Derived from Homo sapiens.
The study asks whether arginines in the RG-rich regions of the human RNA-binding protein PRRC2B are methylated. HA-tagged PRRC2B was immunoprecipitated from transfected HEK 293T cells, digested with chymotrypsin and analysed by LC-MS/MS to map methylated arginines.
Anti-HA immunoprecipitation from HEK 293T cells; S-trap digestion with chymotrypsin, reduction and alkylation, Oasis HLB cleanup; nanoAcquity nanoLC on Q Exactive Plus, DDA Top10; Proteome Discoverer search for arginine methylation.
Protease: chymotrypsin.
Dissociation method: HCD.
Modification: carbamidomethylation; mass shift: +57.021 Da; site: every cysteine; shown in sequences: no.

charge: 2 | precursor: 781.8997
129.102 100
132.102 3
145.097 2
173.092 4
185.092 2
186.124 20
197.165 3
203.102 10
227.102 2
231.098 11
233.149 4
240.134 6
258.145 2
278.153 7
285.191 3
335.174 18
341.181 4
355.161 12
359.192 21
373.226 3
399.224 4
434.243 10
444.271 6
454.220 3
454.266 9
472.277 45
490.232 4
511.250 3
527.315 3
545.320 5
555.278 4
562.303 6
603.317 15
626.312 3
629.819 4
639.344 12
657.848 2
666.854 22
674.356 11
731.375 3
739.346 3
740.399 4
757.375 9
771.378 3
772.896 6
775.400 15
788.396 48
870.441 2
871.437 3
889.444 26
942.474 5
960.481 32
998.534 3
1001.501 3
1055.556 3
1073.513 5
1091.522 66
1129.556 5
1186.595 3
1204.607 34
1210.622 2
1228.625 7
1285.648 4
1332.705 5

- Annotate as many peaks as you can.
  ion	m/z
y(2)	278.153
y(3)	335.174
y(4)	434.243
y(5)	562.303
y(7)	788.396
y(8)	889.444
y(9)	960.481
y(10)	1091.522
y(11)	1204.607
y(12)	1332.705
y(12)++	666.854
y(13)++	731.375
b(2)	231.098
b(3)	359.192
b(4)	472.277
b(5)	603.317
b(6)	674.356
b(7)	775.400
b(9)	1001.501
b(10)	1129.556
b(11)	1228.625
b(12)	1285.648
y(7)-NH3	771.378
y(8)-H2O	871.437
y(9)-H2O	942.474
y(10)-H2O	1073.513
y(11)-H2O	1186.595
y(12)-H2O++	657.848
b(3)-H2O	341.181
b(4)-H2O	454.266
b(11)-H2O	1210.622
a(2)	203.102
prec-H2O++	772.896
internal-AT-CO	145.097
internal-AT	173.092
internal-GK	186.124
internal-PE	227.102
internal-EK-H2O	240.134
internal-EK	258.145
internal-VGK	285.191
internal-PEQ	355.161
internal-KIM	373.226
internal-PEQVG	511.250
internal-PEQVGK	639.344

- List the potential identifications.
  TEKIMATPEQVGKM
Reliability: very high

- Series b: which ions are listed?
  b2, b3, b4, b5, b6, b7, b9, b10, b11 and b12.